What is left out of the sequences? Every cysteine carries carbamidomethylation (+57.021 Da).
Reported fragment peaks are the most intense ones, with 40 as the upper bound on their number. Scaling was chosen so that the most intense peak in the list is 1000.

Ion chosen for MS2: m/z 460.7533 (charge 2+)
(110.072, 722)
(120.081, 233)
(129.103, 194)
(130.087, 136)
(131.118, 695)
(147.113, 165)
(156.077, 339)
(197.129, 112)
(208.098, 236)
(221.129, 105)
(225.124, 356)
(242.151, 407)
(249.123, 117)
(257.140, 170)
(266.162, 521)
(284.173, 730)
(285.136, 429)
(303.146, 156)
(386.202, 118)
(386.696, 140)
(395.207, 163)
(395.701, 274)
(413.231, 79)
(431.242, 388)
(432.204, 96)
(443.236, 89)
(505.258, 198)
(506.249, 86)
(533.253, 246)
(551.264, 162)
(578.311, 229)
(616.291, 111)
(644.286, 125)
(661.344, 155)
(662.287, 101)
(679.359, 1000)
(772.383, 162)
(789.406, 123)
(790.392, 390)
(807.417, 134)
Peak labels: 110.07 -> Imm-H, 120.08 -> Imm-F, 129.10 -> y1-H2O, 130.09 -> y1-NH3, 147.11 -> y1, 221.13 -> internal TF-CO, 225.12 -> b2-NH3, 242.15 -> b2, 249.12 -> internal TF, 257.14 -> internal FH-CO, 266.16 -> y2-H2O, 284.17 -> y2, 285.14 -> internal FH, 395.21 -> y6-H2O++, 395.70 -> y6-NH3++, 413.23 -> y3-H2O, 431.24 -> y3, 432.20 -> internal FFH, 533.25 -> internal TFFH, 578.31 -> y4, 661.34 -> y5-H2O, 679.36 -> y5, 789.41 -> y6-H2O, 790.39 -> y6-NH3, 807.42 -> y6
Matches: {"IQTFFHK": "tentative, 50%", "LQTFFHK": "tentative, 50%"}
Mass alone cannot separate the I and L versions.

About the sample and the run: The sample was sourced from Homo sapiens. These are HCD spectra.